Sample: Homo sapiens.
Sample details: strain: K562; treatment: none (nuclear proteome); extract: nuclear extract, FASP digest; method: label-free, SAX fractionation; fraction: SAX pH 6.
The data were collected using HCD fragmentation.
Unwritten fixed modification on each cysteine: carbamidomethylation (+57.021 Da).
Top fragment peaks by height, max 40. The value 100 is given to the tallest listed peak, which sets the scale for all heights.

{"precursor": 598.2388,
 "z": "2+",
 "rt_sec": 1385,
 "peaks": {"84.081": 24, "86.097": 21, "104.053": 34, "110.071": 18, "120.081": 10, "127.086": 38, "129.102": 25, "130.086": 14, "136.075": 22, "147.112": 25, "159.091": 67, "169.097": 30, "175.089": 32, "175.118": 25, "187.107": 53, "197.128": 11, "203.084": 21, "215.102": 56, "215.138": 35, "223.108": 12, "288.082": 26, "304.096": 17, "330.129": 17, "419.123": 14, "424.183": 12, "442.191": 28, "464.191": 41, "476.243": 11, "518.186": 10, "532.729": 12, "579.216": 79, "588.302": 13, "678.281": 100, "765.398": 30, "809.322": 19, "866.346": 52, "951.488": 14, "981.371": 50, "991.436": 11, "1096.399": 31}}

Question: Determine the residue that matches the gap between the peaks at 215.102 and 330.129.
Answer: Difference 115.027, in line with aspartate (D) (residue mass 115.027).

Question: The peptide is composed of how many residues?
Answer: A total of 10 residues.

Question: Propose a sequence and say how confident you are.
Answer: VDDGMVDCER (near certain)

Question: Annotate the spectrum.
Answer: y1 (175.118); y3 (464.191); y4 (579.216); y5 (678.281); y6 (809.322); y7 (866.346); y8 (981.371); y9 (1096.399); b2 (215.102); b3 (330.129); b5 (518.186); a2 (187.107); int(DDG) (288.082); int(DGM) (304.096); int(DDGM) (419.123); M immonium (104.053)

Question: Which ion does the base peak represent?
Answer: It is y5 at m/z 678.281: the last 5 residues (VDCER), charge 1+.

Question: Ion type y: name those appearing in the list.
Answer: y1, y3, y4, y5, y6, y7, y8 and y9.